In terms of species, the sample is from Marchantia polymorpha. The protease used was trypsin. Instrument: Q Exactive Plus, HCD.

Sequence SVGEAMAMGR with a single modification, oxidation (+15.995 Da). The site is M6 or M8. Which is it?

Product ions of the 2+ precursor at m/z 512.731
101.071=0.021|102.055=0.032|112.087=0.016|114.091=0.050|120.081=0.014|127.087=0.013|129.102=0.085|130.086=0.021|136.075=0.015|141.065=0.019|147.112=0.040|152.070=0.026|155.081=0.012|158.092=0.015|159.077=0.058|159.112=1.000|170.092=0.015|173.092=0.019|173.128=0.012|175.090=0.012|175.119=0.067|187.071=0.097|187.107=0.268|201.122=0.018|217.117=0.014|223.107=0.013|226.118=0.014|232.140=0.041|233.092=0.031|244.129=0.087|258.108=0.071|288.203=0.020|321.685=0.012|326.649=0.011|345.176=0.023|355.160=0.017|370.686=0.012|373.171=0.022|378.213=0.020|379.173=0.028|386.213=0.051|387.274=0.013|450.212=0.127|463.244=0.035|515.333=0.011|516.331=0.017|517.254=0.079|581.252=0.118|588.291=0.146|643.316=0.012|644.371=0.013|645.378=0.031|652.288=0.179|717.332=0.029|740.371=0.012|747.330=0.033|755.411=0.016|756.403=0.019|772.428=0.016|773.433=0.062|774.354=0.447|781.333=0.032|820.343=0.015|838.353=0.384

A fit to y3 at 379.173 and y4 at 450.212 is obtained with M8 and not with M6. Position of the modification: M8. Written out: SVGEAMAM[Oxidation]GR.

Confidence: very high
Fragment ions: imm. E (102.055) | imm. R-NH3 (112.087) | y1-NH3 (158.092) | int(GE-CO) (159.077) | a2 (159.112) | y1 (175.119) | int(GE) (187.071) | b2 (187.107) | b3-H2O (226.118) | y2 (232.140) | b3 (244.129) | int(GEA) (258.108) | y6++ (326.649) | a4 (345.176) | b4-H2O (355.160) | b4 (373.171) | y3 (379.173) | y4-CH4SO (386.213) | y4 (450.212) | y5-CH4SO (517.254) | y5 (581.252) | y6-CH4SO (588.291) | y6 (652.288) | y7-CH4SO (717.332) | y8-CH4SO (774.354) | y7 (781.333) | y8-H2O (820.343) | y8 (838.353)